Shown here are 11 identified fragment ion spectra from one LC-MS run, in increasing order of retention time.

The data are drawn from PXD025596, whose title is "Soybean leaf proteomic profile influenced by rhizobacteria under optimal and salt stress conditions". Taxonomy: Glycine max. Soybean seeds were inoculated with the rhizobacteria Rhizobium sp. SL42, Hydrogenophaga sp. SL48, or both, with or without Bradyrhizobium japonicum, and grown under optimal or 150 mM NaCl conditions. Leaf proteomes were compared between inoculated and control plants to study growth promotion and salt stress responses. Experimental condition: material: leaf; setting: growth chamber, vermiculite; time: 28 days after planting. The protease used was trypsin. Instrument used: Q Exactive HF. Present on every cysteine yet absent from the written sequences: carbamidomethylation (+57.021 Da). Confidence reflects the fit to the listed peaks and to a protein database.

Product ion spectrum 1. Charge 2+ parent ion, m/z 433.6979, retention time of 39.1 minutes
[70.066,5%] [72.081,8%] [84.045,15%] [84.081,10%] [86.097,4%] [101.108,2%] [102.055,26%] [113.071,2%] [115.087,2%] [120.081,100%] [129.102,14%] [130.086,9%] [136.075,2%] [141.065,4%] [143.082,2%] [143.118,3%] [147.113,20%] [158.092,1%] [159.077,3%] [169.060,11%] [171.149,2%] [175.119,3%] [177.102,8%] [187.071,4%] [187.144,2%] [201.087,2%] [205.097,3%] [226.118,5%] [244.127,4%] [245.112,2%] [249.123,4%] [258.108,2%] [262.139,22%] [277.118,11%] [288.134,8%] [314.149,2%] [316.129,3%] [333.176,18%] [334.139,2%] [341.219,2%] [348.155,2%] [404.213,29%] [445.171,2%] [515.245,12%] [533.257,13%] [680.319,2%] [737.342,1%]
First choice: EGFEAADK - near certain
Mods: none | Theoretical neutral mass: 865.3818 Da | Mass error: -0.6 ppm
Assigned peaks:
immonium E-H2O	84.045
immonium K-NH3	84.081
immonium K	101.108
a1	102.055
int AA-CO	115.087
immonium F	120.081
y1-H2O	129.102
y1-NH3	130.086
int AA	143.082
y1	147.113
a2	159.077
b2-H2O	169.060
int GF-CO	177.102
b2	187.071
int EA	201.087
int GF	205.097
y2-H2O	244.127
y2-NH3	245.112
int FE-CO	249.123
int AAD	258.108
y2	262.139
int FE	277.118
b3-H2O	316.129
y3	333.176
b3	334.139
int FEA	348.155
y4	404.213
b4-H2O	445.171
y5-H2O	515.245
y5	533.257
y6	680.319
y7	737.342

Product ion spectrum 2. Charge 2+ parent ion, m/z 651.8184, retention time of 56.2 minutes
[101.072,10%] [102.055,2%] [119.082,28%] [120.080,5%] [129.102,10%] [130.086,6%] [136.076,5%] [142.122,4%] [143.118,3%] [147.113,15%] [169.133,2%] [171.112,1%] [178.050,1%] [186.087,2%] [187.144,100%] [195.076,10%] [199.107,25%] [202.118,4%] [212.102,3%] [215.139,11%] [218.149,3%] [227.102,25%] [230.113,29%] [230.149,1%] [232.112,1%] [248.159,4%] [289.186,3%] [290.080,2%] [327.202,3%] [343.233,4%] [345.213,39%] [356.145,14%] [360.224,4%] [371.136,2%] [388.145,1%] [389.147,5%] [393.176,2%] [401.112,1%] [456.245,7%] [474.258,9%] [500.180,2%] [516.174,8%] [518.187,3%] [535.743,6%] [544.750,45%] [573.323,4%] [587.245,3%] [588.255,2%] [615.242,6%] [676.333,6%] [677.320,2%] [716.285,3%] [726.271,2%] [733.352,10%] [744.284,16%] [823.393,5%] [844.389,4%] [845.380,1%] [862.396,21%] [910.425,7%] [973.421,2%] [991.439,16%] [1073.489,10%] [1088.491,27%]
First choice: TIPEECVEPTK - near certain
Mods: only the fixed ones | Theoretical neutral mass: 1301.6173 Da | Mass error: +3.8 ppm
Assigned peaks:
immonium E	102.055
y1-H2O	129.102
y1-NH3	130.086
y1	147.113
int PT-CO	171.112
a2	187.144
int PT	199.107
b2	215.139
int PE	227.102
y2-H2O	230.149
y2	248.159
int EC	290.080
y3-H2O	327.202
y3	345.213
int PEE	356.145
int ECV-H2O	371.136
int ECV	389.147
y4-H2O	456.245
y4	474.258
int PEEC	516.174
int EECV	518.187
y9-H2O++	535.743
y9++	544.750
y5	573.323
int PEECV	615.242
y6	733.352
int PEECVE	744.284
y7-H2O	844.389
y7	862.396
y8-H2O	973.421
y8	991.439
y9	1088.491
Another precursor seems to contribute: TQYSFSDNAAAK, 2+, precursor 651.80. Ions: y2 218.149, b2 230.113, y3 289.186, y4 360.224, b3 393.176, y8 823.393, y9 910.425, y10 1073.489

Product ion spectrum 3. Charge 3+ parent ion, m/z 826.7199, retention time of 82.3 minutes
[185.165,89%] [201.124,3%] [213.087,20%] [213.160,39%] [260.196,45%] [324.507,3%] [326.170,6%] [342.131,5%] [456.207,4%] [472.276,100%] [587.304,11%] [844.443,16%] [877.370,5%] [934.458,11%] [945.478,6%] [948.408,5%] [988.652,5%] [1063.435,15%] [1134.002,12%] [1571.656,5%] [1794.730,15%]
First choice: VIADSYREPEDEETGSLDPDLK - very likely
Mods: none | Theoretical neutral mass: 2477.1446 Da | Mass error: -2.7 ppm
Assigned peaks:
a2	185.165
int SL	201.124
int DP	213.087
b2	213.160
y2	260.196
int LDP	326.170
int PED	342.131
y4	472.276
y5	587.304
y8	844.443
b8	934.458
y9	945.478

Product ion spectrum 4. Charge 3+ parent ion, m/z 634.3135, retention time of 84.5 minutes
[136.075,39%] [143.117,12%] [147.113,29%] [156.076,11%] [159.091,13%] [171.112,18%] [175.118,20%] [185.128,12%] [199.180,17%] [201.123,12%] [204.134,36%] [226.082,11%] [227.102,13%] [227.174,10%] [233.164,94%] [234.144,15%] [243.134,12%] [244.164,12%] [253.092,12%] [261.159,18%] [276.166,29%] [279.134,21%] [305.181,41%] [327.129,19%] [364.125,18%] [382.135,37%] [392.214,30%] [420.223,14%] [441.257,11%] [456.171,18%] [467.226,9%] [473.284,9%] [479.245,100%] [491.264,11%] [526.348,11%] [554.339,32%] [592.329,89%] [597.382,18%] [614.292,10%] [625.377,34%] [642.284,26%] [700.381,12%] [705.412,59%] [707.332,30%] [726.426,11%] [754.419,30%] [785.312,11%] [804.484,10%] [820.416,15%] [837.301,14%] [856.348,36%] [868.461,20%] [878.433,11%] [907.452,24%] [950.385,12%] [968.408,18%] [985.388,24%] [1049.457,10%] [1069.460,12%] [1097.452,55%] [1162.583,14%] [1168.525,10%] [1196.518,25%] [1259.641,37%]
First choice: FLEDHPGGDEVLLSSTGK - near certain
Mods: none | Theoretical neutral mass: 1899.9214 Da | Mass error: -1.4 ppm
Assigned peaks:
y1	147.113
int LL-CO	199.180
int LS	201.123
y2	204.134
int LL	227.174
a2	233.164
int LE	243.134
int DH	253.092
b2	261.159
y3	305.181
int PGGD	327.129
int EDH-H2O	364.125
int EDH	382.135
y4	392.214
int PGGDE	456.171
y5	479.245
y6	592.329
a5	614.292
b5	642.284
y7	705.412
y8	804.484
b9	968.408
a10	1069.460
b10	1097.452
y12	1162.583
a11	1168.525
b11	1196.518
y13	1259.641
Another precursor seems to contribute: RVGAGLAENQSLSEAWSK, 3+, precursor 634.99. Ions: y2 234.144, y3 420.223, b5 441.257, y4 491.264, b6 554.339, b7 625.377, y6 707.332, b8 754.419, y7 820.416, b9 868.461, y8 907.452

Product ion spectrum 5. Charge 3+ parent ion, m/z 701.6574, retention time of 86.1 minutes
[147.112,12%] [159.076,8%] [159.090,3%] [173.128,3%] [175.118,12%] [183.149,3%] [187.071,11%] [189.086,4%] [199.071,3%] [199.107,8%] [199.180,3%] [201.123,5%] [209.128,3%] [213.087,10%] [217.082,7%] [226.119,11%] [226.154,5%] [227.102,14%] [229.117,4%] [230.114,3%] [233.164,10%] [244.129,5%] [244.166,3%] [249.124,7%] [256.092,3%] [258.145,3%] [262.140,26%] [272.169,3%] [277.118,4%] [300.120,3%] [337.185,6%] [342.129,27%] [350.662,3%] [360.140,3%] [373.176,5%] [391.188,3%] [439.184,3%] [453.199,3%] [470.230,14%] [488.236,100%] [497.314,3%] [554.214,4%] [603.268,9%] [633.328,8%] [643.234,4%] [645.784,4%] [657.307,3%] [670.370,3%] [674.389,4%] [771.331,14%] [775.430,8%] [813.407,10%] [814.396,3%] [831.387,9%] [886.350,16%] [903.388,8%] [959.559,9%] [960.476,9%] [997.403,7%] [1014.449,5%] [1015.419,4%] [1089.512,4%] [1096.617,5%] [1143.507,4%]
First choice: KPEDWDDKEFIPDPEDK - near certain
Mods: none | Theoretical neutral mass: 2101.9480 Da | Mass error: +1.1 ppm
Assigned peaks:
y1	147.112
immonium W	159.090
b2-NH3	209.128
int PD	213.087
b2	226.154
b4-NH3++	227.102
y2-H2O	244.129
int EF-CO	249.124
int KE	258.145
y2	262.140
int EF	277.118
b3-H2O	337.185
int PED	342.129
y6++	350.662
y3-H2O	373.176
y3	391.188
int PDPE	439.184
b4-NH3	453.199
b4	470.230
y4	488.236
int PDPED	554.214
y5	603.268
int PEDWD	643.234
b10++	645.784
b6	771.331
y7	813.407
b7	886.350
y8	960.476
b8	1014.449
y9	1089.512
b9	1143.507

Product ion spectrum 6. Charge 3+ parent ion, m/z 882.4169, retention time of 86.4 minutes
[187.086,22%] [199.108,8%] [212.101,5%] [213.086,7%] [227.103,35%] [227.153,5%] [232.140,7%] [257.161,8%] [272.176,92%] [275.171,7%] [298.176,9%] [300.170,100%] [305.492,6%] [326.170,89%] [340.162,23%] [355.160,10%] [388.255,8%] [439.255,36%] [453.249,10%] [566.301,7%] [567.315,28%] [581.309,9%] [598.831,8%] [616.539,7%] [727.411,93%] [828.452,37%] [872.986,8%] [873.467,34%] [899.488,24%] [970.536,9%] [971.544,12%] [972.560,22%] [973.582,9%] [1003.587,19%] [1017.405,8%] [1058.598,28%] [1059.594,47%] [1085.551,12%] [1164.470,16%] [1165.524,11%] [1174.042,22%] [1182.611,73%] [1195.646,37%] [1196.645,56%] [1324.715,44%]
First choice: IWFGTEDEKDNQPDAATPNQLQK - very likely
Mods: none | Theoretical neutral mass: 2644.2405 Da | Mass error: -4.4 ppm
Assigned peaks:
y2-H2O	257.161
a2	272.176
y2	275.171
b2	300.170
int NQP	340.162
int PDAA	355.160
y3	388.255
int PNQL	453.249
y6	727.411
y7	828.452
y8	899.488
y9	970.536
y10	1085.551
y11	1182.611

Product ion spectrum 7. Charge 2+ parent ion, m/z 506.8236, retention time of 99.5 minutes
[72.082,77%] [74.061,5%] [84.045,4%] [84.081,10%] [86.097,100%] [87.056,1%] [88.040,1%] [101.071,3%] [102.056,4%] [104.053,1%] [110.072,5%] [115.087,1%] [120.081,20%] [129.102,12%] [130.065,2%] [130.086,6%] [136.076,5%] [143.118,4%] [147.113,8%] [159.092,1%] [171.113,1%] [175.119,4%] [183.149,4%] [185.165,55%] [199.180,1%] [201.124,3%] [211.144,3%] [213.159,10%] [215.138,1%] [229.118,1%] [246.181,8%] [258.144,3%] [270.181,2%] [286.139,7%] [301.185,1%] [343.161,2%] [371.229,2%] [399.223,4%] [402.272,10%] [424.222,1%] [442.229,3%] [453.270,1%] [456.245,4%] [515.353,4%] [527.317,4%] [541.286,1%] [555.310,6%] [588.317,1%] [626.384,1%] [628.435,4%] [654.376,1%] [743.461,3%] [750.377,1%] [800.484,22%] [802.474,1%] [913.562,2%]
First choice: VLGDLIGVVK - near certain
Mods: none | Theoretical neutral mass: 1011.6328 Da | Mass error: -0.2 ppm
Assigned peaks:
immonium V	72.082
immonium K-NH3	84.081
immonium L/I	86.097
immonium D	88.040
y1-H2O	129.102
y1-NH3	130.086
int LG-CO	143.118
y1	147.113
int LG	171.113
a2	185.165
int DL-CO	201.124
b2	213.159
int DL	229.118
y2	246.181
b3	270.181
int LGD	286.139
int LGDL	399.223
y4	402.272
y5	515.353
y6	628.435
y7	743.461
y8	800.484
y9	913.562

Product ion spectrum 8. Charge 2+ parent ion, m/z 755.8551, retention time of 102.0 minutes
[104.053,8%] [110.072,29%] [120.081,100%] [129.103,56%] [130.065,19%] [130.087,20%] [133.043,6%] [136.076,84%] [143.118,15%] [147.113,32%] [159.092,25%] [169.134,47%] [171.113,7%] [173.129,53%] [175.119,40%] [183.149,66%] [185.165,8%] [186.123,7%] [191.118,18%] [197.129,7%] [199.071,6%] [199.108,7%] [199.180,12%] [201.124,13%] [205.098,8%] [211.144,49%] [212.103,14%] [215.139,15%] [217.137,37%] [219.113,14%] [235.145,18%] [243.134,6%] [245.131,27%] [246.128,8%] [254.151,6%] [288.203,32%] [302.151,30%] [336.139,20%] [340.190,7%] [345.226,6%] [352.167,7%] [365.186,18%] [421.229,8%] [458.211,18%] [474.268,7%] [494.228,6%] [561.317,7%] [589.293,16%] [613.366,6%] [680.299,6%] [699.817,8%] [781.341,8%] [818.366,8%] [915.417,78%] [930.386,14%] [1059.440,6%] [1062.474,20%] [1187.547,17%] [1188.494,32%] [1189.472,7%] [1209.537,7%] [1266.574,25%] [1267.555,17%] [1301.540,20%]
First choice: LMGFFPNDDEVAR - near certain
Mods: none | Theoretical neutral mass: 1509.6922 Da | Mass error: +2.3 ppm
Assigned peaks:
immonium M	104.053
immonium F	120.081
y1	175.119
a2	217.137
b2	245.131
b3	302.151
int MGF	336.139
y3	345.226
int GFF	352.167
y8++	458.211
y4	474.268
y5	589.293
y7	818.366
y8	915.417
y9	1062.474
y10	1209.537
y11	1266.574
Another precursor seems to contribute: LPLEESYWESMK, 2+, precursor 756.36. Ions: y1 147.113, b2 211.144, y3 365.186, y4 494.228, y8 1059.440, y9 1188.494

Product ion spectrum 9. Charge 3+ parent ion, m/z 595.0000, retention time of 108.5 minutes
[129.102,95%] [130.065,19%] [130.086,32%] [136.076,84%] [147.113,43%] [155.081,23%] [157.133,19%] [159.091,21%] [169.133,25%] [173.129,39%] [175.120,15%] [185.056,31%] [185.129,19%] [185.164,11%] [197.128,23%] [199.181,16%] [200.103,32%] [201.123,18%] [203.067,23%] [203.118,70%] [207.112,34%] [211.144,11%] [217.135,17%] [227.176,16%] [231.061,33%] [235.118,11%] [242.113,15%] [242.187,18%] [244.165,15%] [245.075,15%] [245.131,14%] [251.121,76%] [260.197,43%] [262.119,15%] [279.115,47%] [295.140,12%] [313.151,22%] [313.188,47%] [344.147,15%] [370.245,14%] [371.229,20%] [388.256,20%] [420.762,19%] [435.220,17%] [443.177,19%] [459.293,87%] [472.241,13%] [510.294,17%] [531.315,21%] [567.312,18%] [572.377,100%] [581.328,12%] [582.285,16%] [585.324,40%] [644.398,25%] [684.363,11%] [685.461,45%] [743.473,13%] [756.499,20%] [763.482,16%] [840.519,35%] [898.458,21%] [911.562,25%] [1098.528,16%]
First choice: DDLKLPTDEALLAQIK - near certain
Mods: none | Theoretical neutral mass: 1781.9775 Da | Mass error: +0.4 ppm
Assigned peaks:
y1-H2O	129.102
y1-NH3	130.086
y1	147.113
a2	203.067
b2	231.061
y2-H2O	242.187
y2	260.197
int LAQ	313.188
b3	344.147
y3-H2O	370.245
y3-NH3	371.229
y3	388.256
int PTDE	443.177
y4	459.293
b4	472.241
b5-H2O	567.312
y5	572.377
b5	585.324
y6	685.461
y7	756.499
b8	898.458
b10	1098.528
Another precursor seems to contribute: FMAPVLAEIAK, 2+, precursor 595.34. Ions: b2 279.115, y5 531.315, y6 644.398, y8 840.519, y9 911.562

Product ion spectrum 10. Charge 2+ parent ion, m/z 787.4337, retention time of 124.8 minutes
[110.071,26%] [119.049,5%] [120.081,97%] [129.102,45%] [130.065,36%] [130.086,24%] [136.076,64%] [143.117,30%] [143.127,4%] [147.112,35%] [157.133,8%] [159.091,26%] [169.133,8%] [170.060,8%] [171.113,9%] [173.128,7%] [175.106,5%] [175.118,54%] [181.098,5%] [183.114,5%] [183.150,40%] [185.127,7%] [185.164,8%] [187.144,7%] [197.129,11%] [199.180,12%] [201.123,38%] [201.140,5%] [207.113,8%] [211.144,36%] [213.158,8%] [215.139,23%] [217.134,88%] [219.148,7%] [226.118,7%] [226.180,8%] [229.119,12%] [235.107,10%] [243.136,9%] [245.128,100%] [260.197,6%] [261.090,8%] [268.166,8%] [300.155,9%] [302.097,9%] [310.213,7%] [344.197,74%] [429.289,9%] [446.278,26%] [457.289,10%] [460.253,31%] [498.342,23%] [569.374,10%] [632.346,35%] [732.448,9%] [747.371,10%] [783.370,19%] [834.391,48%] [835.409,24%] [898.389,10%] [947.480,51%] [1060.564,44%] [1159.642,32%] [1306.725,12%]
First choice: GIPFVILSDGEWIK - near certain
Mods: none | Theoretical neutral mass: 1572.8552 Da | Mass error: -1.5 ppm
Assigned peaks:
immonium F	120.081
y1-H2O	129.102
y1-NH3	130.086
a2	143.117
y1	147.112
immonium W	159.091
b2	171.113
y2	260.197
b3	268.166
int DGE	302.097
int PFV	344.197
y3	446.278
y5	632.346
y6	747.371
y7	834.391
y8	947.480
y9	1060.564
y10	1159.642
y11	1306.725

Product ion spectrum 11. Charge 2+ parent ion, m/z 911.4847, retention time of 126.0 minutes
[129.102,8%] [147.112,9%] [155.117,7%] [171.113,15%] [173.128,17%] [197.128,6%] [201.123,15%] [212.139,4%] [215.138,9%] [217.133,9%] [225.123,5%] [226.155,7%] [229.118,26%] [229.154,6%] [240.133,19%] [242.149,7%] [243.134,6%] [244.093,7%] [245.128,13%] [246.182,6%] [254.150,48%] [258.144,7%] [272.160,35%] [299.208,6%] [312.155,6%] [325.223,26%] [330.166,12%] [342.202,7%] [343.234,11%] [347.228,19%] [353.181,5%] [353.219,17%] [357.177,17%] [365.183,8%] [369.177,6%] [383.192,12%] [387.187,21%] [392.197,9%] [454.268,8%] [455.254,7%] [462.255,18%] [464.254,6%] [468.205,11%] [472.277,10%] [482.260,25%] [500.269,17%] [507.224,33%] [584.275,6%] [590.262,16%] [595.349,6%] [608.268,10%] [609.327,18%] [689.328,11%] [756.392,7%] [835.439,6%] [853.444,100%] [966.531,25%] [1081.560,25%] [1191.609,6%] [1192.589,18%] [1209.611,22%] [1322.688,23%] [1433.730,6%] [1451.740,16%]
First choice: LGTVEIQDLPFFDTVK - near certain
Mods: none | Theoretical neutral mass: 1820.9560 Da | Mass error: -0.6 ppm
Assigned peaks:
y1-H2O	129.102
y1	147.112
b2	171.113
int TV-CO	173.128
int TV	201.123
int EI-CO	215.138
int PF-CO	217.133
int EI-H2O	225.123
int VE	229.118
y2-NH3	229.154
int GTV-H2O	240.133
int IQ	242.149
int EI	243.134
int QD	244.093
int PF	245.128
y2	246.182
b3-H2O	254.150
int GTV	258.144
b3	272.160
int TVE-H2O	312.155
int TVE	330.166
int VEI	342.202
y3	347.228
b4-H2O	353.219
int IQD	357.177
int GTVE	387.187
int PFF	392.197
y4	462.255
a5	472.277
b5-H2O	482.260
b5	500.269
int PFFD	507.224
b6-H2O	595.349
int PFFDT	608.268
y5	609.327
y6	756.392
y7-H2O	835.439
y7	853.444
y8	966.531
y9	1081.560
y10-H2O	1191.609
y10-NH3	1192.589
y10	1209.611
y11	1322.688
y12-H2O	1433.730
y12	1451.740